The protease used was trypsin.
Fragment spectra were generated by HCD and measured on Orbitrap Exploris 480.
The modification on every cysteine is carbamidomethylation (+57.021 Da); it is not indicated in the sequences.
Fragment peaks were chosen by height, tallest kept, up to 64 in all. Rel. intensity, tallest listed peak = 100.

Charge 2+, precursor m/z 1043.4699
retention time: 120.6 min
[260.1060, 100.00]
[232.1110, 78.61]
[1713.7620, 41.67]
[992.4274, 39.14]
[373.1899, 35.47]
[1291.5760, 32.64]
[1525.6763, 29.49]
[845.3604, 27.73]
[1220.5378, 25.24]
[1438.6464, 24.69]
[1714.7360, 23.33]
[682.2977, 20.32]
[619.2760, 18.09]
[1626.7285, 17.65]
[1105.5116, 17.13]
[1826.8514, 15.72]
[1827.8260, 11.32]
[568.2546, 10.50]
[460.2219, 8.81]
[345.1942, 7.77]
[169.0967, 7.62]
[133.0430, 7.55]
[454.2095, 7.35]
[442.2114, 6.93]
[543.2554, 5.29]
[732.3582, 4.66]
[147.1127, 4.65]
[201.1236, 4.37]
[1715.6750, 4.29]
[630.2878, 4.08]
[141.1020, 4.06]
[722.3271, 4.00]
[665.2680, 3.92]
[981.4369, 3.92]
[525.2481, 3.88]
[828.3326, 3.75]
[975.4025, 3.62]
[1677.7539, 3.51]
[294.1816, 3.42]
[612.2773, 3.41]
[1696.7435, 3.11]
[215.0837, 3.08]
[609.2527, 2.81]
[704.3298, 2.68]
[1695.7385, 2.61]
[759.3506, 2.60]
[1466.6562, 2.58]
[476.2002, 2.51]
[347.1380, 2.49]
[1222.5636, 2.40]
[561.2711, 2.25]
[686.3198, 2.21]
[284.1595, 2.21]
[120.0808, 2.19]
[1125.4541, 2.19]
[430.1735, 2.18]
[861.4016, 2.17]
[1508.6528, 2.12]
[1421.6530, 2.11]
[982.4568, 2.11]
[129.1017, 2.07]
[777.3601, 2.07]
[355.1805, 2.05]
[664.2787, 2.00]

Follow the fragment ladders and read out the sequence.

Since the precursor at m/z 1043.4699 has charge 2+, its neutral mass is 2084.925 Da.

y ions read from the C-terminal end; the starting point is water plus a proton (19.018):
y1 147.1127: +128.0949 = K
y2 294.1816: +147.0689 = F
y3 454.2095: +160.0279 = C(+57.02)
y4 568.2546: +114.0451 = N
y5 682.2977: +114.0431 = N
y6 845.3604: +163.0627 = Y
y7 992.4274: +147.0670 = F
y8 1105.5116: +113.0842 = L/I
y9 1220.5378: +115.0262 = D
y10 1291.5760: +71.0382 = A
y11 1438.6464: +147.0704 = F
y12 1525.6763: +87.0299 = S
y13 1626.7285: +101.0522 = T
y14 1713.7620: +87.0335 = S
y15 1826.8514: +113.0894 = L/I
What is left from the last y ion to MH+: 259.08 = possibly C(+57.02) + V, or M + Q

The b ions, taken from the N-terminus, build up from a proton (1.007):
b2 260.1060: +259.0987 = possibly C(+57.02) + V, or M + Q
b3 373.1899: +113.0839 = L/I
b4 460.2219: +87.0320 = S
b5 561.2711: +101.0492 = T
b ion 981.4369: +420.1658 = a gap that this step does not resolve

These singly charged ions give only part of the sequence: (259.0987 Da)LSTSFADLFYNNCFK. I and L are not distinguished.

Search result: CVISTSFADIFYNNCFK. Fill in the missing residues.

259.0987 = C(cam)V (calculated 259.099)
Total: 2084.934 Da calculated, 2084.925 Da from the precursor.

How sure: almost certain
Peaks accounted for: 147.11 (y(1)), 294.18 (y(2)), 454.21 (y(3)), 568.25 (y(4)), 682.30 (y(5)), 845.36 (y(6)), 992.43 (y(7)), 1105.51 (y(8)), 1220.54 (y(9)), 1291.58 (y(10)), 1438.65 (y(11)), 1525.68 (y(12)), 1626.73 (y(13)), 1713.76 (y(14)), 1826.85 (y(15)), 260.11 (b(2)), 373.19 (b(3)), 460.22 (b(4)), 561.27 (b(5)), 981.44 (b(9)), 129.10 (y(1)-H2O), 665.27 (y(5)-NH3), 828.33 (y(6)-NH3), 975.40 (y(7)-NH3), 1508.65 (y(12)-NH3), 1695.74 (y(14)-H2O), 1696.74 (y(14)-NH3), 355.18 (b(3)-H2O), 442.21 (b(4)-H2O), 543.26 (b(5)-H2O), 630.29 (b(6)-H2O), 777.36 (b(7)-H2O), 133.04 (a(1)), 232.11 (a(2)), 345.19 (a(3)), 201.12 (internal-IS), 120.08 (Imm-F)